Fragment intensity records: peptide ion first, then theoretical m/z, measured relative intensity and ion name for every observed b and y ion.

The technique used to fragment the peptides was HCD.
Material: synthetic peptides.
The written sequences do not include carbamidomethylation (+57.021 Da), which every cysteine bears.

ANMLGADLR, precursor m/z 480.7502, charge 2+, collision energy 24
[
175.119 <2> y1
186.087 <41> b2
288.203 <18> y2
317.128 <34> b3
388.210 <6> y7++
403.230 <4> y3
430.212 <6> b4
445.232 <1> y8++
474.267 <7> y4
531.289 <100> y5
644.373 <48> y6
775.413 <30> y7
]

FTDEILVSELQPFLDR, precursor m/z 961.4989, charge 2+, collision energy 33
[
175.119 <28> y1
249.123 <12> b2
290.146 <5> y2
364.150 <18> b3
403.230 <3> y3
493.193 <33> b4
606.277 <22> b5
647.351 <72> y5
719.361 <14> b6
775.410 <22> y6
818.429 <2> b7
837.441 <6> y14++
888.494 <30> y7
1017.536 <24> y8
1104.568 <100> y9
1203.637 <65> y10
1316.721 <57> y11
1429.805 <9> y12
1558.848 <3> y13
]

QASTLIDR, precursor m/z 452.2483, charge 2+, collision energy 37
[
175.119 <100> y1
200.103 <9> b2
287.135 <2> b3
290.146 <31> y2
403.230 <87> y3
516.314 <69> y4
617.362 <32> y5
704.394 <96> y6
775.431 <23> y7
]

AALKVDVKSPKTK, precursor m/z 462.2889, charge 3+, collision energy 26
[
143.081 <8> b2
147.113 <3> y1
248.160 <3> y2
280.674 <5> y5++
344.721 <8> y6++
376.255 <3> y3
394.255 <100> y7++
456.779 <8> b9++
473.308 <15> y4
483.329 <3> b5
501.303 <5> y9++
560.340 <33> y5
565.351 <13> y10++
569.353 <3> b11++
598.356 <59> b6
619.877 <5> b12++
621.893 <23> y11++
657.411 <5> y12++
688.435 <3> y6
697.424 <8> b7
]